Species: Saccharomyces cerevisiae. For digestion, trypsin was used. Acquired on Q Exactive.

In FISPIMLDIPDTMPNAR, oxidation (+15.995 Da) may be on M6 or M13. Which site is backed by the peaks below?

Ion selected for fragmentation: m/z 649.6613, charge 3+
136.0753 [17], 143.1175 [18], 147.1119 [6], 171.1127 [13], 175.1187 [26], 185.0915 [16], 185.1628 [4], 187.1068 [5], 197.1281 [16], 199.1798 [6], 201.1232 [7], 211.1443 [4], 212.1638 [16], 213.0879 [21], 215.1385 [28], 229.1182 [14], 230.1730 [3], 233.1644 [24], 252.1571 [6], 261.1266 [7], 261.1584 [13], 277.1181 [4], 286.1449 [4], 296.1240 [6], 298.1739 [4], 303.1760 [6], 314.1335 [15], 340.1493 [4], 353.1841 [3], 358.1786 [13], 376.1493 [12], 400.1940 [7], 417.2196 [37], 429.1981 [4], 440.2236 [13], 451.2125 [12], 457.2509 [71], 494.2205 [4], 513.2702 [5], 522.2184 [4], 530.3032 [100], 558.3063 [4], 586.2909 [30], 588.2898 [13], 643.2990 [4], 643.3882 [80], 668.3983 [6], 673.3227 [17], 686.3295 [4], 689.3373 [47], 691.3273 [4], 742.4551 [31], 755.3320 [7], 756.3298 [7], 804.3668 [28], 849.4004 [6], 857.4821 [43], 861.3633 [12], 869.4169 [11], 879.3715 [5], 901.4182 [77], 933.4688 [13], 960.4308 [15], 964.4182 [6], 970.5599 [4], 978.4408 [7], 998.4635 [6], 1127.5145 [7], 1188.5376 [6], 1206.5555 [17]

The fragment evidence, y6 at 689.3373, y7 at 804.3668 and y8 at 901.4182, agrees with M6 but not with M13. The position is M6, as in FISPIM[+15.9949]LDIPDTMPNAR.

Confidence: high
Ions assigned: y1 +R (175.1187), y4 +PNA (457.2509), y5 +M (588.2898), y6 +T (689.3373), y7 +D (804.3668), y8 +P (901.4182), y8^2+ (451.2125), b2 +FI (261.1584), b8 (933.4688), y4-17 (440.2236), y12-18^2+ (686.3295), a2 (233.1644), int PDT-18 (296.1240), int ISP (298.1739), int PDT (314.1335), int PIM[+15.9949] (358.1786), int PIM[+15.9949]LD (586.2909)